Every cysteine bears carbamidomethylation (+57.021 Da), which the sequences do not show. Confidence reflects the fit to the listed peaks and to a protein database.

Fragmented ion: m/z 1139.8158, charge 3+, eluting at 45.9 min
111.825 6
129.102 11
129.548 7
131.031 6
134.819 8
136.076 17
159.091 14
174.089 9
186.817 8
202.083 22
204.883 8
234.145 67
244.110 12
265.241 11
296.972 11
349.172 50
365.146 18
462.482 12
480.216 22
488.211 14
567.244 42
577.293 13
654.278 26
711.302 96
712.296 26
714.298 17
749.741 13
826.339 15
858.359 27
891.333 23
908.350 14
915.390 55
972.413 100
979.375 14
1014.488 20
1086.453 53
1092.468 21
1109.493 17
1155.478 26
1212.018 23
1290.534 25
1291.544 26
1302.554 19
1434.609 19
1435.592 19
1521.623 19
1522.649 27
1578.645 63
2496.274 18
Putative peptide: NSYSGSNSGAAIGWGSASNAGSGSGFNGGFGSSMDSK
Assignment confidence: high
Elemental formula: C140H205N43O56S
Share of listed intensity explained: 73%
Bonds covered: 17 of 36
Protein match: TAR DNA-binding protein 43 (TARDBP, Q13148)
Organism: Homo sapiens
Observed mass: 3416.426 Da
Residues whose order the peaks leave open: N1-S2, S4-I12, G13-A20, G23-S24, G25-F26, S36-K37
Peak annotations: 129.102 y(1)-18, 136.076 imm. Y, 159.091 imm. W, 174.089 a(2), 202.083 b(2), 234.145 y(2), 244.110 internal GW, 349.172 y(3), 365.146 b(3), 480.216 y(4), 567.244 y(5), 654.278 y(6), 711.302 y(7), 858.359 y(8), 908.350 b(10)-17, 915.390 y(9), 972.413 y(10), 979.375 b(11)-17, 1086.453 y(11), 1092.468 b(12)-17, 1109.493 b(12), 1290.534 y(13), 1291.544 y(13) isotope, 1302.554 y(29)-17^2+, 1434.609 y(15), 1521.623 y(16), 1578.645 y(17)

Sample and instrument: Taxon: Homo sapiens. Method used for fragmentation: HCD.